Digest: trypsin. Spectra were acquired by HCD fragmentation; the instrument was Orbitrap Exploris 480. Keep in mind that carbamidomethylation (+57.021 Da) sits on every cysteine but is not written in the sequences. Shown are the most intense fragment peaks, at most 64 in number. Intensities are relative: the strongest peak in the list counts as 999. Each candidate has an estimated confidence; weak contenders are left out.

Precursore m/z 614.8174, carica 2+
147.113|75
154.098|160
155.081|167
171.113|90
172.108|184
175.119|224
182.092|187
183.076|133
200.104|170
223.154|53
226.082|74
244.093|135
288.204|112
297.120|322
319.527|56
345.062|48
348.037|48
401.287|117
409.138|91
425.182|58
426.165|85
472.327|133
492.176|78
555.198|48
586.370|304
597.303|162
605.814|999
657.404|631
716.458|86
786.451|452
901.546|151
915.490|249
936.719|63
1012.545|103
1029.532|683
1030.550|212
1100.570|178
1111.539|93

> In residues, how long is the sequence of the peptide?
A total of 11 residues.

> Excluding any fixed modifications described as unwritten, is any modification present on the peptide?
No, none.

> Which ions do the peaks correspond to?
a2 172.11
y1 175.12
b2-H2O 182.09
b2-NH3 183.08
b2 200.10
internal-NE-H2O 226.08
internal-NE 244.09
y2 288.20
b3-NH3 297.12
y3 401.29
b4-H2O 425.18
b4-NH3 426.17
y4 472.33
y5 586.37
precursor-H2O^2 605.81
y6 657.40
y7 786.45
y8 915.49
y9 1029.53
y10 1100.57

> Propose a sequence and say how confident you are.
#1 QANEEANALIR (prob. 0.99)

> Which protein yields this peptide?
Spectrin beta chain (BV898_08135, A0A1W0WRL2, Hypsibius exemplaris), residues 1760 to 1770.

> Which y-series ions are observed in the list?
y1, y2, y3, y4, y5, y6, y7, y8, y9 and y10.